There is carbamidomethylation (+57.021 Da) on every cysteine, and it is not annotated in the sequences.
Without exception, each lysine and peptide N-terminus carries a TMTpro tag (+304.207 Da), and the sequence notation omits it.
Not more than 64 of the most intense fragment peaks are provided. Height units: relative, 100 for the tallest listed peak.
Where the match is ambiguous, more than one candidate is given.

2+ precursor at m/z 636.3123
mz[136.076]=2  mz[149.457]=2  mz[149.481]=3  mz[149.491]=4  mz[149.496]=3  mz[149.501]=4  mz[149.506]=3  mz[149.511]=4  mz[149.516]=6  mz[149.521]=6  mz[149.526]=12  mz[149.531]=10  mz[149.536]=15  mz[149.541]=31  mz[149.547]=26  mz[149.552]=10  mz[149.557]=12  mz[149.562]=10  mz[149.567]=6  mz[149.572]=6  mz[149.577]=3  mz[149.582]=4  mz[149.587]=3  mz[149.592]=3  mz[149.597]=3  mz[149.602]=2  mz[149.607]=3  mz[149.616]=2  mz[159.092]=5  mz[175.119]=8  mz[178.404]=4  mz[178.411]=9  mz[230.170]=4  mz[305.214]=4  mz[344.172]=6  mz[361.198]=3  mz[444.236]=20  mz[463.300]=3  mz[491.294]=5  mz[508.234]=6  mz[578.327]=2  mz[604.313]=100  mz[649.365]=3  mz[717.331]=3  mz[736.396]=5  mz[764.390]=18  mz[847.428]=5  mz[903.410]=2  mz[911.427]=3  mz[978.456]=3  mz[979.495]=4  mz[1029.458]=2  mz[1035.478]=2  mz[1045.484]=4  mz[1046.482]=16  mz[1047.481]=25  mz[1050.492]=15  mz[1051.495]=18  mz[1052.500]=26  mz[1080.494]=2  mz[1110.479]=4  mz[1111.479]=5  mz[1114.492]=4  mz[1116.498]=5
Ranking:
1) WSADM(ox)WR: 0.90
Chemical formula: C51[13C]7H83N13[15N]2O15S | Precursor mass error: +0.9 ppm | Matched intensity: 36% | Protein match: N-terminal kinase-like protein (SCYL1, Q96KG9)
Labelled peaks: 159.09 = immonium W, 175.12 = y1, 305.21 = whole tag, 344.17 = y2-NH3, 361.20 = y2, 444.24 = y3-CH4SO, 463.30 = a1, 491.29 = b1, 508.23 = y3, 578.33 = b2, 604.31 = parent-CH4SO^2, 649.37 = b3, 717.33 = y6-CH4SO, 736.40 = a4, 764.39 = b4, 847.43 = b5-CH4SO, 911.43 = b5

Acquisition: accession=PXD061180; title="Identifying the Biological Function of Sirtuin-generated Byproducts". Sampled organism(s): Homo sapiens. The sample: strain: HCT116; material: cell lysate; extract: soluble fraction after 48-58 °C heat gradient; multiplexed treatments: water control, O-acetyl-ADP-ribose, ADP-ribose, nicotinamide, NAD, AMP (1 mM each). The sample was digested using trypsin. Peptides were fragmented with HCD and the spectra were recorded on Orbitrap Fusion Lumos.